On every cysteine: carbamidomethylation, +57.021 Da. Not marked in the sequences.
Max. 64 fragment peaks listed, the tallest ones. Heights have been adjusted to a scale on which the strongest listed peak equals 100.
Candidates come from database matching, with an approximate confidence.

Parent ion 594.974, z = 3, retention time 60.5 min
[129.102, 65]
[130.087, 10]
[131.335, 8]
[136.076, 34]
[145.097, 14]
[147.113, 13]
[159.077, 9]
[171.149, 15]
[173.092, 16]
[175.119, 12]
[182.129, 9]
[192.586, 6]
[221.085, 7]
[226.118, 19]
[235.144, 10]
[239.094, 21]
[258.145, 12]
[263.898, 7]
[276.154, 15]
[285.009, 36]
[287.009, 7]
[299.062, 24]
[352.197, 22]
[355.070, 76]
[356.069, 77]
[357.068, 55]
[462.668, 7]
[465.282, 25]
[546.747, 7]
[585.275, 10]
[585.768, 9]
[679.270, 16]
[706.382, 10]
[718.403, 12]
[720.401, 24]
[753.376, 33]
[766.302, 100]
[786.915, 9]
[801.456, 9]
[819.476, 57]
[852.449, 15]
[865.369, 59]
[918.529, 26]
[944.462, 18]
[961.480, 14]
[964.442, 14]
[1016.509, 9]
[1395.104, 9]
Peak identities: 766.30 (y6), 129.10 (y1-18), 865.37 (y7), 819.48 (b8), 918.53 (b9), 465.28 (b4), 720.40 (b7), 352.20 (b3), 679.27 (y5), 276.15 (y2), 964.44 (y8), 147.11 (y1), 258.15 (y2-18), 130.09 (y1-17), 801.46 (b8-18)
Candidate: LTHLPTGVVVSCQDEK (confident)
Theoretical neutral mass: 1781.8982 Da
Matched intensity: 43%
Bonds covered: 9 of 15
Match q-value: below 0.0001
Precursor neutral mass: 1781.900 Da
Residues whose order the peaks leave open: L1-H3, P5-G7, C12-D14

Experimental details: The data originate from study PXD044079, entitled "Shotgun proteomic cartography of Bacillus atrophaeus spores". The material is from Bacillus atrophaeus ATCC 9372. Recorded for this sample: strain: ATCC 9372; material: spores; extract: SDS-PAGE single band, trypsin digest. Proteolytic enzyme: trypsin. For these measurements the instrument was Q Exactive HF.